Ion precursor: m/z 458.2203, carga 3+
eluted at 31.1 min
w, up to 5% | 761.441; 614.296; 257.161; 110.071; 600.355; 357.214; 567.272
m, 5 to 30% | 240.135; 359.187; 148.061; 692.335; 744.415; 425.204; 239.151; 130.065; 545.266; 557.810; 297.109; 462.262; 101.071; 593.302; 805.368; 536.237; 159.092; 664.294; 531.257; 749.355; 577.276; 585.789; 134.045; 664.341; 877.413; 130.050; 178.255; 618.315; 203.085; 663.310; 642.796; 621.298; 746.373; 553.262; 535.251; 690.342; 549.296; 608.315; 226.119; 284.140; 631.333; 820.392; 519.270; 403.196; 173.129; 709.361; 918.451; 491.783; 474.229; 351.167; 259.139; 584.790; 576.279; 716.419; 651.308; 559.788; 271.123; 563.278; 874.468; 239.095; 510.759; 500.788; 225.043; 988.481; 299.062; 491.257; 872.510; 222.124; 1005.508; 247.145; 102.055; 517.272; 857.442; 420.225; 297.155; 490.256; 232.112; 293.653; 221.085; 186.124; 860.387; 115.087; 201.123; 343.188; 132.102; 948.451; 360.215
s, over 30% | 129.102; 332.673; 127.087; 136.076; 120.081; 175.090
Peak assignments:
  134.045 y1 +D
  297.109 y2 +Y
  425.204 y3 +K
  553.262 y4 +Q
  585.789 y8++
  651.308 y9++ +M
  203.085 b2 +AM
  359.187 b3 +R
  545.266 b4 +W
  692.335 b5 +F
  820.392 b6 +Q
  948.451 b7 +Q
  535.251 y4-H2O
  536.237 y4-NH3
  663.310 y5-H2O
  664.294 y5-NH3
  577.276 y8-NH3++
  642.796 y9-NH3++
  175.090 a2
  517.272 a4
  664.341 a5
  420.225 internal QKY
  474.229 internal MRW
  490.256 internal RWF
  618.315 internal RWFQ
  621.298 internal MRWF
  101.071 Q immonium
  120.081 F immonium
  136.076 Y immonium
  159.092 W immonium
Peptide call: AMRWFQQKYD
Probability: 99%
Modified residues: none; Calculated monoisotopic mass: 1371.6394 Da; Mass error: -0.2 ppm; Bonds covered: 9 of 9; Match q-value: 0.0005; Species: Homo sapiens; Residues the ladder does not order: none

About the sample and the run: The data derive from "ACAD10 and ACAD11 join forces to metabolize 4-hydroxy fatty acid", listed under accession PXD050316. Species sampled: Homo sapiens. Conditions of this sample: material: cell lysate affinity pull-down; extract: anti-HA pull-down. The protease used was Glu-C. Setup: Orbitrap Fusion Lumos, HCD.